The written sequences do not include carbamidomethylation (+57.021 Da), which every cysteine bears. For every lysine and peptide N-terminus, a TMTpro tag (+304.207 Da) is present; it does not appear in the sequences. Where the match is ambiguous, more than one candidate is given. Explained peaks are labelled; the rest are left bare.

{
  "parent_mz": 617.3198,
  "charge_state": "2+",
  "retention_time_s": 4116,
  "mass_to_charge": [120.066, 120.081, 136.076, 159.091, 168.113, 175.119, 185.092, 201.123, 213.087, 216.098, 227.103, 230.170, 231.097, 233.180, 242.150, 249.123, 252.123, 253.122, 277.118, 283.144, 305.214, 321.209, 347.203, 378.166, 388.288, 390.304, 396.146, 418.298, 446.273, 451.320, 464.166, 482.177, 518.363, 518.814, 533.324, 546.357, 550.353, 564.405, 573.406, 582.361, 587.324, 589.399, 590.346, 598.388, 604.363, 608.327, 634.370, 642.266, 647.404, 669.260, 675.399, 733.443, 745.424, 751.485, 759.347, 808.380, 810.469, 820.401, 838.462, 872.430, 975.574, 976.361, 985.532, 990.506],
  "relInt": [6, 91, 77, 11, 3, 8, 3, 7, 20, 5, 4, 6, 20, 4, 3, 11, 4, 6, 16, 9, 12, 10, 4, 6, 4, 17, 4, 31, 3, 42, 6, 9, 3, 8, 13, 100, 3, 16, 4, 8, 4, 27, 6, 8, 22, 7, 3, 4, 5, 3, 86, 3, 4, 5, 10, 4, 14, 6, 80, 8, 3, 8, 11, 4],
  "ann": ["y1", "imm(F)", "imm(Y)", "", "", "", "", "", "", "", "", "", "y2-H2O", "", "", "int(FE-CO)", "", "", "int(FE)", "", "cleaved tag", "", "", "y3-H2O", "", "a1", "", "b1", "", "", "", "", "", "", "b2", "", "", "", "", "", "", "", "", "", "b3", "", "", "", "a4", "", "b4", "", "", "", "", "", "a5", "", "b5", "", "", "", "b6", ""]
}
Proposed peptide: IDAAYFET
Probability: 0.99
Not ruled out: none
Modifications: only the fixed ones; Elemental formula: C51[13C]7H85N9[15N]2O18; Precursor error: +0.1 ppm; Share of listed intensity explained: 54%

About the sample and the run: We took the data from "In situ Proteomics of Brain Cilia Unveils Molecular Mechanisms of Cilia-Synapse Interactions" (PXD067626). The sample derives from Mus musculus. Experimental condition: extract: streptavidin-enriched biotinylated proteins; fraction: fraction 3. The sample was digested using trypsin. Fragmented using HCD.